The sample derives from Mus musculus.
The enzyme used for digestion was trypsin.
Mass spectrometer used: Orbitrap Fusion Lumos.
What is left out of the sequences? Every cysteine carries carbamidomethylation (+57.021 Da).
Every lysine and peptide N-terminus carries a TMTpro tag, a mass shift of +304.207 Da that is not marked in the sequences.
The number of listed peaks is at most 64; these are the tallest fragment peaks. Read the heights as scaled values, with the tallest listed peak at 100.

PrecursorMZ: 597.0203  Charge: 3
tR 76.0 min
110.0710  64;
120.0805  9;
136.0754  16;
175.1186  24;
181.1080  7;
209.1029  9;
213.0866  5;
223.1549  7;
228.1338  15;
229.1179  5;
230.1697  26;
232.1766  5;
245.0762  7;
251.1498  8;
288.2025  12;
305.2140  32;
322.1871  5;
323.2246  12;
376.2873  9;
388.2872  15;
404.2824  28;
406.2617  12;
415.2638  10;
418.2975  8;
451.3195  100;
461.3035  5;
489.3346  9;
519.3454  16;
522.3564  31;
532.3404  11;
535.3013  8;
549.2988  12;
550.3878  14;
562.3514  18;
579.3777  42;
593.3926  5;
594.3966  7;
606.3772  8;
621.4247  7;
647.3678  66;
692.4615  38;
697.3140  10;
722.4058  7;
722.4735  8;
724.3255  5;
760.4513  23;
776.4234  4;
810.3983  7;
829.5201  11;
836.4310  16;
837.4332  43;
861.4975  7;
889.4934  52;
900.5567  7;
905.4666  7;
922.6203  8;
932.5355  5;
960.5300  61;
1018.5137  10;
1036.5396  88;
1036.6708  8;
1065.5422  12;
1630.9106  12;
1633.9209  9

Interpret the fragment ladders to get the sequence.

The precursor m/z of 597.0203 at charge 3+ translates to a neutral mass of 1788.039 Da.

y ladder (C-terminus first), start = water + proton (19.018):
y1 451.3195: +432.3017 = K(+304.21)
y2 579.3777: +128.0582 = Q
y3 692.4615: +113.0838 = L/I
y4 829.5201: +137.0586 = H
y5 900.5567: +71.0366 = A
What is left from the last y ion to MH+: 888.49 = a stretch that the mass alone does not identify

b ladder from the N-terminus, baseline proton = 1.007:
b1 404.2824: +403.2751 = V with the terminal +304.21
b2 532.3404: +128.0580 = Q
b3 647.3678: +115.0274 = D
b4 760.4513: +113.0835 = L/I
b5 889.4934: +129.0421 = E
b6 960.5300: +71.0366 = A

Result: VQDLEAHLQK, 1788.039 Da (calculated). Note that the steps do not separate L from I.

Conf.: 0.99
Peak assignments: imm. H 110.07, internal AH-CO 181.11, internal AH 209.10, internal HL-CO 223.15, internal DL 229.12, internal HL 251.15, whole tag 305.21, internal AHL 322.19, a1+ 376.29, b1+ 404.28, y4++ 415.26, y1+ 451.32, b2+ 532.34, b7++ 549.30, y2-NH3+ 562.35, y2+ 579.38, b3+ 647.37, y3+ 692.46, b4+ 760.45, y4+ 829.52, a5+ 861.50, b5+ 889.49, y5+ 900.56, a6+ 932.54, b6+ 960.53